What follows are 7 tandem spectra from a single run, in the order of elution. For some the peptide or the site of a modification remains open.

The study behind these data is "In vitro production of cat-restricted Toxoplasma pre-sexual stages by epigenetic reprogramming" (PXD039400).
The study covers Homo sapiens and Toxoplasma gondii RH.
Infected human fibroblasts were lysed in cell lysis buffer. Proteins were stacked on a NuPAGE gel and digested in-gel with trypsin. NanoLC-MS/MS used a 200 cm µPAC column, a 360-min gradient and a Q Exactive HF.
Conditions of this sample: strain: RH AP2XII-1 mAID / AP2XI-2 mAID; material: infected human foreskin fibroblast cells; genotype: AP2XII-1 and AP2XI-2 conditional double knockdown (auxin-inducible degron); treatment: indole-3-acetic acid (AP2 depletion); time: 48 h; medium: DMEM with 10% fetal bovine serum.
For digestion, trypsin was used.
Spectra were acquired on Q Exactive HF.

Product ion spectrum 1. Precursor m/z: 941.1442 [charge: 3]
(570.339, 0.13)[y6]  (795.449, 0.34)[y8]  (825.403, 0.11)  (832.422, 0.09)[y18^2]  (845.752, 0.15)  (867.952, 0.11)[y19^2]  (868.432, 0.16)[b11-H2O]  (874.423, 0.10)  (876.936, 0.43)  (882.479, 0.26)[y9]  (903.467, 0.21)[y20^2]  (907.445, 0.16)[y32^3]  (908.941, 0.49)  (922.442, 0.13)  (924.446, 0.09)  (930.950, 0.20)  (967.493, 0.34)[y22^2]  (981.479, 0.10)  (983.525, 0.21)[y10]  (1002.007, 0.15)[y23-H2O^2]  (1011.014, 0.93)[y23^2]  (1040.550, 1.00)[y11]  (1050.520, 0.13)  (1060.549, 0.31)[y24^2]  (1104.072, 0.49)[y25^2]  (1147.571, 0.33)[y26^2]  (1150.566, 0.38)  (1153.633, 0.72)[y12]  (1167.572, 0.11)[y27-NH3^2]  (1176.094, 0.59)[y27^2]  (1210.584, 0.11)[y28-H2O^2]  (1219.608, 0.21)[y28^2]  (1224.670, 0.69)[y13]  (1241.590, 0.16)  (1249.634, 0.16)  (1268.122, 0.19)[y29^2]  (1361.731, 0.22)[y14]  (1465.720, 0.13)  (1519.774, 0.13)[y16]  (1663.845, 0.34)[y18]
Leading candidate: VGAGPSGSSVSGAAAGSGTHALGTSPQPLAGGR as its M+2 isotope (99%)
Modifications: none
Chemical formula: C116H191N39O43
Calculated monoisotopic mass: 2818.3958 Da

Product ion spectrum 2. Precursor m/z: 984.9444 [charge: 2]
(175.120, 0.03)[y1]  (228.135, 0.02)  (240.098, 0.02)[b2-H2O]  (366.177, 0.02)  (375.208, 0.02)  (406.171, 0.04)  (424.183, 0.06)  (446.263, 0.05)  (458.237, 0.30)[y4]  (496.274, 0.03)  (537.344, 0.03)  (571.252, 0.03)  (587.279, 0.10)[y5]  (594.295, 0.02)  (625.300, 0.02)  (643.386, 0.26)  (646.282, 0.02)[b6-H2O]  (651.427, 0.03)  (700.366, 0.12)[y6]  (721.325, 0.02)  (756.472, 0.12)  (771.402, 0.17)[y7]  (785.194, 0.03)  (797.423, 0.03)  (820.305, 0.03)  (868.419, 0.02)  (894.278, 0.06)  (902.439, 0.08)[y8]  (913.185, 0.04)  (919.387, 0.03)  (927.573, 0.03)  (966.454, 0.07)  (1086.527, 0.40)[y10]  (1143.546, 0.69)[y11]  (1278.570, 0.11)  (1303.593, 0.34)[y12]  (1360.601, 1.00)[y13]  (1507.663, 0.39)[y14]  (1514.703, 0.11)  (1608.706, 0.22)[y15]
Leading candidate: EQTTFGC[+57.0215]GPSMALEPADR as its M+2 isotope (99%)
Modifications: carbamidomethylation on C7
Chemical formula: C81H127N23O30S2
Calculated monoisotopic mass: 1965.8561 Da

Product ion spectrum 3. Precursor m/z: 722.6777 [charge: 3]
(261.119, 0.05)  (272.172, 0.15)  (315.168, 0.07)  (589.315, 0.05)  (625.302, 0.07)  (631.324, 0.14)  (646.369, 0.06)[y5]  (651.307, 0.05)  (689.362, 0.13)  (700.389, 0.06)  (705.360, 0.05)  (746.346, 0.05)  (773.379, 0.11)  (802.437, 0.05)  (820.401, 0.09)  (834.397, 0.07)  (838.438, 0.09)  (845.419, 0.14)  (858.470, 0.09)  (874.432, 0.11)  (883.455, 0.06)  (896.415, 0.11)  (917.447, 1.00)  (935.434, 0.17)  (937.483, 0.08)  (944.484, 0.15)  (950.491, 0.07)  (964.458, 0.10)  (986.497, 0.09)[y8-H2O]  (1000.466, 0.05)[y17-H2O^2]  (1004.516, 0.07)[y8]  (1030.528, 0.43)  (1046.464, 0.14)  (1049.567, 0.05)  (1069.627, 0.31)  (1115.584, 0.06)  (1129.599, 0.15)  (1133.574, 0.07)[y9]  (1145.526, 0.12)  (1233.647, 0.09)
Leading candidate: FVHFEGMSPEETQQVMLR as its M+1 isotope (60%)

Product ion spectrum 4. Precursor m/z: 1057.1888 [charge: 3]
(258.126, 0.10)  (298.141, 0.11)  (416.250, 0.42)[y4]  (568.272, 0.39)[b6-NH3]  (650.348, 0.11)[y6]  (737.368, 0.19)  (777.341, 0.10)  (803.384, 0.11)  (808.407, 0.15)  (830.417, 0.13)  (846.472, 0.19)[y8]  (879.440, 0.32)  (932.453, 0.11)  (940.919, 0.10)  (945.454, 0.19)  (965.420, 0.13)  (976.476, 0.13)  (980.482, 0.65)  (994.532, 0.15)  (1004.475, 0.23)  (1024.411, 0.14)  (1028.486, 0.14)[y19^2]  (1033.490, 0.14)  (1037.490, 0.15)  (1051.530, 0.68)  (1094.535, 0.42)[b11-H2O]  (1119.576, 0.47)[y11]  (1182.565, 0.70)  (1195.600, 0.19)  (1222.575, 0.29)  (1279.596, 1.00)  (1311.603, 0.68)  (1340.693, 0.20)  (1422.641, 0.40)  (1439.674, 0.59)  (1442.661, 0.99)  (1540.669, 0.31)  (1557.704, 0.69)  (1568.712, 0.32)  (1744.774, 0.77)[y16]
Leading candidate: QTLGNAADVEIVVLDDQ[+0.9840]EHGESPVAYPTAK as its M+2 isotope (50%)

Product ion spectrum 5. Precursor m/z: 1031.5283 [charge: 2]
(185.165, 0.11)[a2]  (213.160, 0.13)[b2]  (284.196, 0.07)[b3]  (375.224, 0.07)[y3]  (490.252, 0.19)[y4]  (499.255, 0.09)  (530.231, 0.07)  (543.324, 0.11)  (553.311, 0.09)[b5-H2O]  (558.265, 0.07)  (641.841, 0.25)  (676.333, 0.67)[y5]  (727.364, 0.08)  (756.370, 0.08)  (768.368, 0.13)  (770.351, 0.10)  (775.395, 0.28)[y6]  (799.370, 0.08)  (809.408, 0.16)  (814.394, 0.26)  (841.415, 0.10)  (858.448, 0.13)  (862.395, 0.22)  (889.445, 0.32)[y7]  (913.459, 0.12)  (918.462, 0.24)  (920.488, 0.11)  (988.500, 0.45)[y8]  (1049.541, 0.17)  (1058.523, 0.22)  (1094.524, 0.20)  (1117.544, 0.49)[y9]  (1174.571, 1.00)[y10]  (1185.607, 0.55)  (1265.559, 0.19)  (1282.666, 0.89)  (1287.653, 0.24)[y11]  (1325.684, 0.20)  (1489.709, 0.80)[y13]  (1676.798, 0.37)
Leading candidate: LVATWSDLGEVNVWDIDK as its M+2 isotope (99%)
Modifications: none
Chemical formula: C94H142N22O30
Calculated monoisotopic mass: 2059.0262 Da

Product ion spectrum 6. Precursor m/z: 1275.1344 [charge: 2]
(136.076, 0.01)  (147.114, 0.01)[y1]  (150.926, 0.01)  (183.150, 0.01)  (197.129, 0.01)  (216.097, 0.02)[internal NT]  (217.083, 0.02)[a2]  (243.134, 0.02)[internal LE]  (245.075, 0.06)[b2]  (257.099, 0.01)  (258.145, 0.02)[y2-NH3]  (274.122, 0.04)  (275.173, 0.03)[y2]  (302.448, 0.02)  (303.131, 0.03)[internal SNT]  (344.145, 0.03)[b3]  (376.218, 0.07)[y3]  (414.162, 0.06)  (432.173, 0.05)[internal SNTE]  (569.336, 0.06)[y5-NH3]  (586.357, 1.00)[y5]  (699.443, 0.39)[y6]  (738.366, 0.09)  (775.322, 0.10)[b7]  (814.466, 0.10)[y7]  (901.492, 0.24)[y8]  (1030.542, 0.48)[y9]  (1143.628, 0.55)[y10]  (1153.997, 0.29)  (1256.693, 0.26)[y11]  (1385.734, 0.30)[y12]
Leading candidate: DEVSNTEWSLELLESDLPLTQK as its M+3 isotope (95%)
Modifications: none
Chemical formula: C111H176N26O42
Calculated monoisotopic mass: 2545.2435 Da

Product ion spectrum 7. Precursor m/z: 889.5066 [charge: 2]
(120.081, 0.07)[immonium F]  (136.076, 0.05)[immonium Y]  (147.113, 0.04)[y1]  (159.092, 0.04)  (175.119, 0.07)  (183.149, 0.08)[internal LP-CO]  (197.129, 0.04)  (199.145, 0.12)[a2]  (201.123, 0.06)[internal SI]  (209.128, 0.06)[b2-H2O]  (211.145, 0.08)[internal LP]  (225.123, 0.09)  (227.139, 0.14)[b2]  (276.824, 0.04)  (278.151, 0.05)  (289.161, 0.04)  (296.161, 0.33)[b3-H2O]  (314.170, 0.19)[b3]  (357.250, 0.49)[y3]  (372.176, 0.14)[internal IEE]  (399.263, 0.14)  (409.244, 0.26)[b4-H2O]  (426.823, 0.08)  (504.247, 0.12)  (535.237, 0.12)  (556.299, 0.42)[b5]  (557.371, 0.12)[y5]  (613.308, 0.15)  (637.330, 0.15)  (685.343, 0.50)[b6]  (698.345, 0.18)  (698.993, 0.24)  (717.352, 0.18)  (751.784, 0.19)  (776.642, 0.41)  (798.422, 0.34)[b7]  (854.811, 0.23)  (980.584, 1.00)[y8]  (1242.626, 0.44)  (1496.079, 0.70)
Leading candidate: [+26.0157]-ISSIEEIYLFSLPIK (90%)
Modifications: an acetaldehyde adduct on the N-terminus
Calculated monoisotopic mass: 1776.9913 Da
Precursor error: +4.1 ppm